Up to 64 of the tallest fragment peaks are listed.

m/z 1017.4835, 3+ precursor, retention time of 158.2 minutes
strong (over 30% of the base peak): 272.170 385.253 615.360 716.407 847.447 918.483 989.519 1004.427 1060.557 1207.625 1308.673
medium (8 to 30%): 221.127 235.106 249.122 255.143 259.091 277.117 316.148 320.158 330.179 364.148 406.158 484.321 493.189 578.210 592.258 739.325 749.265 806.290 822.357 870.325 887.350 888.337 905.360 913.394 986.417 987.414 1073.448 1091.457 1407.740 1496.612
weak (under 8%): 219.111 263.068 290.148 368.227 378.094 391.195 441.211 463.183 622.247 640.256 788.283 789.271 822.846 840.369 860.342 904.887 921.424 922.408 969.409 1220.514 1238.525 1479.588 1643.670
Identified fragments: y2+ +PR at 272.170; y3+ +L at 385.253; y4+ +V at 484.321; y5+ +M at 615.360; y6+ +T at 716.407; y7+ +M at 847.447; y8+ +A at 918.483; y9+ +A at 989.519; y10+ +A at 1060.557; y11+ +F at 1207.625; y12+ +T at 1308.673; y13+ +V at 1407.740; b3+ +SLD at 316.148; b4+ +M[Oxidation] at 463.183; b5+ +D at 578.210; b7+ +GN at 749.265; b8+ +G at 806.290; b9+ +V at 905.360; b10+ +V at 1004.427; b11+ +S at 1091.457; b12+ +F at 1238.525; b14+ +EE at 1496.612; b15+ +F at 1643.670; y2-NH3+ at 255.143; y3-NH3+ at 368.227; b8-H2O+ at 788.283; b8-NH3+ at 789.271; b9-H2O+ at 887.350; b9-NH3+ at 888.337; b10-H2O+ at 986.417; b11-H2O+ at 1073.448; b12-H2O+ at 1220.514; b14-NH3+ at 1479.588; int. FA at 219.111; int. TF-CO at 221.127; int. SF at 235.106; int. TF at 249.122; int. EE at 259.091; int. DM[Oxidation] at 263.068; int. FE at 277.117; int. FAA at 290.148; int. TFA at 320.158; int. SFE at 364.148; int. DM[Oxidation]D at 378.094; int. TFAA at 391.195; int. FEE at 406.158; int. SFEE at 493.189
Proposed peptides:
  SLDM[Oxidation]DGNGVVSFEEFVTFAAAMTMVLPR (99%)
Modified residues: oxidation on M4 | Mass error: +1.7 ppm | Matched intensity: 87% | Bonds covered: 22 of 27 | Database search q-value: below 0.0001 | Species: Sparus aurata | Precursor neutral mass: 3049.429 Da | Order taken from the database: S1-D3, G6-N7, P27-R28

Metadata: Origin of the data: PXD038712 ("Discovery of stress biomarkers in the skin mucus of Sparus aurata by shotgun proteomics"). The sample comes from Sparus aurata. Sample conditions: material: skin mucus; treatment: hypoxia. Proteolysis was carried out with trypsin. Mass spectrometer used: Q Exactive.